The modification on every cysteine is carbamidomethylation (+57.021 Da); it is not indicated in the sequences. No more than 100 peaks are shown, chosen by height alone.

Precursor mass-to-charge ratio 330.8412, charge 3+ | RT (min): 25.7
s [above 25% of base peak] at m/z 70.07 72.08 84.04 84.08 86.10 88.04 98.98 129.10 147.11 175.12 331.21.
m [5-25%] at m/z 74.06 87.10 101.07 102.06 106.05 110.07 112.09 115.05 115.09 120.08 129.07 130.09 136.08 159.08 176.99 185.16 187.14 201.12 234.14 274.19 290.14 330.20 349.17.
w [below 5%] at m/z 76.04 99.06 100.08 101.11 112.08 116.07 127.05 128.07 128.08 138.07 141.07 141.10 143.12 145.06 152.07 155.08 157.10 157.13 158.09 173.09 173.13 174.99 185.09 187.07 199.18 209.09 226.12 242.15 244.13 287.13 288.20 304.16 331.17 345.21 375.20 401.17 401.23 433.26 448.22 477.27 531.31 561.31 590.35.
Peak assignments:
- imm(V), 72.08
- y1^2, 74.06
- imm(E-H2O), 84.04
- imm(K-NH3), 84.08
- imm(L/I), 86.10
- imm(L/I) isotope, 87.10
- a1, 88.04
- imm(K), 101.11
- imm(E), 102.06
- y1-H2O, 129.10
- y1-NH3, 130.09
- a2, 145.06
- y1, 147.11
- y2, 234.14
- y6^2, 345.21
- y3, 349.17
- y4, 477.27
- y5, 590.35
Top hit: DGEVIKDSK
P(correct): 0.98
Mods: none
Elemental formula: C41H71N11O17
Error: -1.2 ppm
Share of listed intensity explained: 49%
Protein: Glial fibrillary acidic protein (Gfap, P03995)
Residues: 414-422

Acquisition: The specimen is from Mus musculus. Proteolytic enzyme: trypsin. Acquisition details: instrument Q Exactive, fragmentation HCD.